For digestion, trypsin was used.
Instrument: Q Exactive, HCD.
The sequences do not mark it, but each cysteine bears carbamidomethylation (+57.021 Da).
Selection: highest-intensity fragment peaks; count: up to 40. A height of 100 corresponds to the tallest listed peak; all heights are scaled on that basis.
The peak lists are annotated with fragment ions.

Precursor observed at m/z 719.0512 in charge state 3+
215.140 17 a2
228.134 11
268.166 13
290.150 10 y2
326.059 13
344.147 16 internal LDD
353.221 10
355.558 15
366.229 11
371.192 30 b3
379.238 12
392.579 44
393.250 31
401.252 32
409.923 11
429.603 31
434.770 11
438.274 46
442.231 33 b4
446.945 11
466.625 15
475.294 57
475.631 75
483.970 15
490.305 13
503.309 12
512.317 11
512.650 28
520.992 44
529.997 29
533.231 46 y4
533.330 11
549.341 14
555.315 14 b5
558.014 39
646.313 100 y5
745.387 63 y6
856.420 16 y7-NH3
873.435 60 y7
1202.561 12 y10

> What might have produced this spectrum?
LEQAILTALDDVQVLNEDR
Estimated confidence: 99%

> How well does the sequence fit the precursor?
Referenced to the computed m/z of 719.0462, the error is +6.9 ppm.

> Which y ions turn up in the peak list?
y2, y4, y5, y6, y7 and y10.

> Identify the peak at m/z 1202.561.
Ion y10 is the peak at m/z 1202.561: the last 10 residues (DDVQVLNEDR), charge 1+.